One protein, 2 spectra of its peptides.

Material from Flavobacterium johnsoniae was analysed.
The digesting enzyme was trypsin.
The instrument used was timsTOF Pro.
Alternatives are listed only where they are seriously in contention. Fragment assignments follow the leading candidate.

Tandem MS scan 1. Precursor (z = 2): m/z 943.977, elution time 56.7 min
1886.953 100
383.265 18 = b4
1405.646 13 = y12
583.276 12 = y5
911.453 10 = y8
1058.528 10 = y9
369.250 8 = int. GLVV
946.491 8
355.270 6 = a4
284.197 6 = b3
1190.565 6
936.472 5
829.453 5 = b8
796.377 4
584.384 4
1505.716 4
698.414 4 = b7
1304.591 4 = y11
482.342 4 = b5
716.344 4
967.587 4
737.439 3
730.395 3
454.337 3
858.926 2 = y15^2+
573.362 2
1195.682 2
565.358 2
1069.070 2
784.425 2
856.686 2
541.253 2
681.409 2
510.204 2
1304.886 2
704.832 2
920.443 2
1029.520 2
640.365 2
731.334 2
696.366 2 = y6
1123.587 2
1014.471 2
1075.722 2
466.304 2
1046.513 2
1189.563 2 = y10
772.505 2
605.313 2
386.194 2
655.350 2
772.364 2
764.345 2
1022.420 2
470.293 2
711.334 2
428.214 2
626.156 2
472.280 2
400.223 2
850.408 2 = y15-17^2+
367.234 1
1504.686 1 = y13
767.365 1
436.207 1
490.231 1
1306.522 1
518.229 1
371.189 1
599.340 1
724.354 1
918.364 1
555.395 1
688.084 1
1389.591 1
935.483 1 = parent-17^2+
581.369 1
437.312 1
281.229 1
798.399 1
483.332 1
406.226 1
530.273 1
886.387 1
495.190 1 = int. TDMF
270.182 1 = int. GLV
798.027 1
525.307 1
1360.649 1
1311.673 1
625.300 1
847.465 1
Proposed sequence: LGLVVTDMFNTLESGYK (confident, 99%)

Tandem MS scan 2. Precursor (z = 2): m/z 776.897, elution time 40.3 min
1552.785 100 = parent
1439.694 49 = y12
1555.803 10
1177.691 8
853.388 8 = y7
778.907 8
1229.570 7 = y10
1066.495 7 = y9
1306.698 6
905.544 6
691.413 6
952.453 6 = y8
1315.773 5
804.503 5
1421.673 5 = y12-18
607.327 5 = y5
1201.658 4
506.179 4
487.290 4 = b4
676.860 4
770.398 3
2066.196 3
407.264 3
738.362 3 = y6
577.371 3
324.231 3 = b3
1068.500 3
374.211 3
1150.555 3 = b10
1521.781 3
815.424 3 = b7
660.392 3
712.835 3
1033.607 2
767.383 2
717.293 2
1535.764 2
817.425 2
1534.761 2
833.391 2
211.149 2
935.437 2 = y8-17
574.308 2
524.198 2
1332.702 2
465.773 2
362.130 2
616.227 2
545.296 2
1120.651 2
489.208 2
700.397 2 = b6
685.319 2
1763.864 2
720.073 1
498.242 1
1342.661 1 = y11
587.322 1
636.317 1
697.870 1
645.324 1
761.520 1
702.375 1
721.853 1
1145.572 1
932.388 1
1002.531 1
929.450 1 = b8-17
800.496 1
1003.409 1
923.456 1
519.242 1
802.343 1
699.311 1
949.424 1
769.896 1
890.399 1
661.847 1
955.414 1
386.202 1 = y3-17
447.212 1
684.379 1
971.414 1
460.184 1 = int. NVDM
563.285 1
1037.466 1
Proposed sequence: IPIYNVDMGFQQK (confident, 99%)

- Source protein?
  Outer membrane receptor proteins, mostly Fe transport (SAMN05444388_102258, A0A1M5IUG1).

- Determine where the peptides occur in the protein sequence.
  IPIYNVDMGFQQK (724-736), LGLVVTDMFNTLESGYK (744-760).

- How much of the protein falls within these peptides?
  A total of 30 of 803 residues (4%).